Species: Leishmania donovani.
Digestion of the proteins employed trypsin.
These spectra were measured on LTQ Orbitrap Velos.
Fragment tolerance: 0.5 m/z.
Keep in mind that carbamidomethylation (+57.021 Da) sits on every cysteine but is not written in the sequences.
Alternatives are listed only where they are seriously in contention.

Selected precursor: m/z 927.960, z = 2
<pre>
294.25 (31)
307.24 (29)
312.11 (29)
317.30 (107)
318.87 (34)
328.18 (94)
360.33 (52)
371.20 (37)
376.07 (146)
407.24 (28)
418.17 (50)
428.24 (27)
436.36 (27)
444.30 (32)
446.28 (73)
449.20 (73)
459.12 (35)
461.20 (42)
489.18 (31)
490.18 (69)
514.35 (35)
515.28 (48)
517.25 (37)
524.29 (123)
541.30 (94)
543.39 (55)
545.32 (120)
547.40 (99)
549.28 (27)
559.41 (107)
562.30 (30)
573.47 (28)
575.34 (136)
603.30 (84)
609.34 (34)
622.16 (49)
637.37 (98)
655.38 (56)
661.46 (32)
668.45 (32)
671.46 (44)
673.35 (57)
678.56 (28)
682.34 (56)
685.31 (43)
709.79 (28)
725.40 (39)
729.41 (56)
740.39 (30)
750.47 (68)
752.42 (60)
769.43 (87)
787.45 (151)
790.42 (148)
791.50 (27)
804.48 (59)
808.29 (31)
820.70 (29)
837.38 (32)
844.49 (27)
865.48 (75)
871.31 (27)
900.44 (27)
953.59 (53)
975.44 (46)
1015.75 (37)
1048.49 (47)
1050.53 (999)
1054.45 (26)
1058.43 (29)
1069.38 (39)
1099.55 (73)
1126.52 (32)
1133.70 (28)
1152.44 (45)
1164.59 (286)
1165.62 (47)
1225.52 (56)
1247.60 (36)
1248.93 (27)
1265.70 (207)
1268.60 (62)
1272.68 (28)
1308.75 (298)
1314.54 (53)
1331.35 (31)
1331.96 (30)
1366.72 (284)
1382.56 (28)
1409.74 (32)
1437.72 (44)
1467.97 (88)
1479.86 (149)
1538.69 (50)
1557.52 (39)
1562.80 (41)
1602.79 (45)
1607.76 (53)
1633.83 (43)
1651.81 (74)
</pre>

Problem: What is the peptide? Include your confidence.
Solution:
- MMIITTNPYSQEELGK, 0.99

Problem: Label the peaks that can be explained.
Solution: 1050.53 -> y9+; 1164.59 -> y10+; 1366.72 -> y12+; 1265.70 -> y11+; 787.45 -> b7-H2O+; 1479.86 -> y13+; 790.42 -> y7+; 376.07 -> b3+; 575.34 -> y5+; 317.30 -> y3+; 1651.81 -> b14+; 446.28 -> y4+; 673.35 -> b6-H2O+; 1538.69 -> b13+; 1165.62 -> y10+ M+1; 1048.49 -> b9-NH3+; 1633.83 -> b14-H2O+; 461.20 -> a4+; 1247.60 -> y11-H2O+; 1409.74 -> b12+; 740.39 -> y13++; 562.30 -> a5+; 791.50 -> y7+ M+1; 428.24 -> y4-H2O+